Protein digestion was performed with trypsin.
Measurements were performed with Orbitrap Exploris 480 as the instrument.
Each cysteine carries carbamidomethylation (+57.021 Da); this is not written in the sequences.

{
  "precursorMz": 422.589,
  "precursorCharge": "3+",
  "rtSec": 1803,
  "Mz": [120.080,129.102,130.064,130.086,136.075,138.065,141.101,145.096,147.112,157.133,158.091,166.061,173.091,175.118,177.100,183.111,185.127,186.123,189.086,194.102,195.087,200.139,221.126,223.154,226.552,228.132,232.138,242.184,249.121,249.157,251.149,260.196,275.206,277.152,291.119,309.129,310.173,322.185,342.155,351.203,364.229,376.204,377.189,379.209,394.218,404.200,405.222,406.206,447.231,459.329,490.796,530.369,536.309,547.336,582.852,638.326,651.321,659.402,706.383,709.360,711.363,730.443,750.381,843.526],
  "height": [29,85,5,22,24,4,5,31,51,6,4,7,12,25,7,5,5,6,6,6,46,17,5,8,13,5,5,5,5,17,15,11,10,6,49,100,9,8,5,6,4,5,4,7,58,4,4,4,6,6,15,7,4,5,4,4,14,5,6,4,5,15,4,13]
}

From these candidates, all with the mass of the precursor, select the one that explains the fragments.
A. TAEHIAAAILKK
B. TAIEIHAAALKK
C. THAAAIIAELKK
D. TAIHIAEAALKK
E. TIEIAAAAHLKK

D; TAIHIAEAALKK. The counts of b and y ions that match are 5 for A, 8 for B, 3 for C, 12 for D and 3 for E.

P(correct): 0.99
Labelled peaks:
147.112	y1 +K
275.206	y2 +K
459.329	y4 +AL
530.369	y5 +A
659.402	y6 +E
730.443	y7 +A
843.526	y8 +I
490.796	y9++ +H
547.336	y10++ +I
582.852	y11++ +A
173.091	b2 +TA
536.309	b5 +IHI
129.102	y1-H2O
130.086	y1-NH3
405.222	b4-H2O
145.096	a2
322.185	int AIH